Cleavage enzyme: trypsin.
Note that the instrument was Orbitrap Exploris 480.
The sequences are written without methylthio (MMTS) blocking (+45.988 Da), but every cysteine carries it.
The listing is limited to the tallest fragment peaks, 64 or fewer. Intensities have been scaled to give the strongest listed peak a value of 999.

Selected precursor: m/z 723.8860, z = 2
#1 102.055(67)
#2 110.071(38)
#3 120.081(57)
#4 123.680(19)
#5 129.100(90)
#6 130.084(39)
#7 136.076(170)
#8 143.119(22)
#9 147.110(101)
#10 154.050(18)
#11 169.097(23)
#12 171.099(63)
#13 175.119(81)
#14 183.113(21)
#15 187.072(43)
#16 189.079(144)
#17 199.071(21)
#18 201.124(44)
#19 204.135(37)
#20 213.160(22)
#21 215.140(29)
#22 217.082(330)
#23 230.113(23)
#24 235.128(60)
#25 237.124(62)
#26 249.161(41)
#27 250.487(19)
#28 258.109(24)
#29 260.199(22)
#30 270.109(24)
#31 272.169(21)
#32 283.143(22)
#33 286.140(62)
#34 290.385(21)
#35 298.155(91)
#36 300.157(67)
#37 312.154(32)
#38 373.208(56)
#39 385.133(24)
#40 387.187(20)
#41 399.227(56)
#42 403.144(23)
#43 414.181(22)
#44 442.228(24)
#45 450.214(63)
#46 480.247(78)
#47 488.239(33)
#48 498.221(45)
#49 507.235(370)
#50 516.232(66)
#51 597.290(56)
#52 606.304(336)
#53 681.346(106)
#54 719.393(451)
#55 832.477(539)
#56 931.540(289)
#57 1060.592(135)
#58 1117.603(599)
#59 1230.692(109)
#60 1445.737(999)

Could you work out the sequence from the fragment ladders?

In neutral form, the 2+ precursor at m/z 723.8860 has a mass of 1445.757 Da.

y ladder, starting at 19.018 for water plus a proton, read from the C-terminus:
y1 175.119: +156.101 = R
y? 450.214: +275.095 = a gap (could be M(+15.99) + Q, in either order)
y? 507.235: +57.021 = G
y? 606.304: +99.069 = V
y? 719.393: +113.089 = L/I
y? 832.477: +113.084 = L/I
y? 931.540: +99.063 = V
y? 1060.592: +129.052 = E
y? 1117.603: +57.011 = G
y? 1230.692: +113.089 = L/I
Remaining mass between the last y ion and MH+: 216.07 = a gap (could be D + T, or E + S, in either order)

b series | from N-terminus | start H+ (1.007):
b2 217.082: +216.075 = a gap (could be D + T, or E + S, in either order)
b4 387.187: +170.105 = a gap (could be A + V, or G + L/I, in either order)
b5 516.232: +129.045 = E

Partial sequence: [216.075]LGEVLLVG[275.095]R. Any L could be I.

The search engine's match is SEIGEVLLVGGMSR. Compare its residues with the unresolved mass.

- SE: calculated 216.075, observed 216.075
- GMS: calculated 275.094, observed 275.095
Peptide mass: 1445.755 Da (calculated).

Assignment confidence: near certain
Assigned peaks:
175.119 y1
450.214 y4
507.235 y5
606.304 y6
719.393 y7
832.477 y8
931.540 y9
1060.592 y10
1117.603 y11
1230.692 y12
217.082 b2
387.187 b4
516.232 b5
199.071 b2-H2O
312.154 b3-H2O
498.221 b5-H2O
597.290 b6-H2O
488.239 a5
187.072 internal GE
213.160 internal VL
286.140 internal GEV
300.157 internal EIG
399.227 internal IGEV
102.055 E immonium